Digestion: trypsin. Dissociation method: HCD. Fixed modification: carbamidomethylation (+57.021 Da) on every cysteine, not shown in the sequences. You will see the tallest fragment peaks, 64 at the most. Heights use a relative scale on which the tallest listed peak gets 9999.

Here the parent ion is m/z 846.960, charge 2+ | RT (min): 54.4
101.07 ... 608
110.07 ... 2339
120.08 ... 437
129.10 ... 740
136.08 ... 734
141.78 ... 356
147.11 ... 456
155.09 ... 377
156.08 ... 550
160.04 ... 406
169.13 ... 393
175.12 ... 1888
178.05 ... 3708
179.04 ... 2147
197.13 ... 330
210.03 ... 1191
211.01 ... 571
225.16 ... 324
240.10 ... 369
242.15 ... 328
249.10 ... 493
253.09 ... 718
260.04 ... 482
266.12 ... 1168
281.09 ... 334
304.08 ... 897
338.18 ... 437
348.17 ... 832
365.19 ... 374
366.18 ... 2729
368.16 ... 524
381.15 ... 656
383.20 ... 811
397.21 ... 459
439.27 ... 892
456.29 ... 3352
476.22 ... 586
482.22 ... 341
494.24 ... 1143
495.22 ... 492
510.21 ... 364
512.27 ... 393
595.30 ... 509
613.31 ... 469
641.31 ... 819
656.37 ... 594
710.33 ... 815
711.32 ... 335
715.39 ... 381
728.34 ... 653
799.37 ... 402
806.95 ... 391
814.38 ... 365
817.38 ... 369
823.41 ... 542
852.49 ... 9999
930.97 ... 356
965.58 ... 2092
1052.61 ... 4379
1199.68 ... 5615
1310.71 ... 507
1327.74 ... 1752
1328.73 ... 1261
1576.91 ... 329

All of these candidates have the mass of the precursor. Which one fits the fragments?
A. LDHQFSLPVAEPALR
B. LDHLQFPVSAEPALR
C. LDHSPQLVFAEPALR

LDHQFSLPVAEPALR, choice A. Totals of matched b and y ions: 12 for A, 5 for B and 5 for C.

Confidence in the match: 99%
Identified fragments:
* 101.07 = immonium Q
* 110.07 = immonium H
* 120.08 = immonium F
* 169.13 = int(PV-CO)
* 175.12 = y1
* 197.13 = int(PV)
* 253.09 = int(DH)
* 266.12 = int(HQ)
* 338.18 = a3
* 348.17 = b3-H2O
* 366.18 = b3
* 381.15 = int(DHQ)
* 397.21 = int(PVAE)
* 439.27 = y4-NH3
* 456.29 = y4
* 476.22 = b4-H2O
* 494.24 = b4
* 613.31 = a5
* 641.31 = b5
* 656.37 = y6
* 710.33 = b6-H2O
* 728.34 = b6
* 823.41 = b7-H2O
* 852.49 = y8
* 965.58 = y9
* 1052.61 = y10
* 1199.68 = y11
* 1310.71 = y12-NH3
* 1327.74 = y12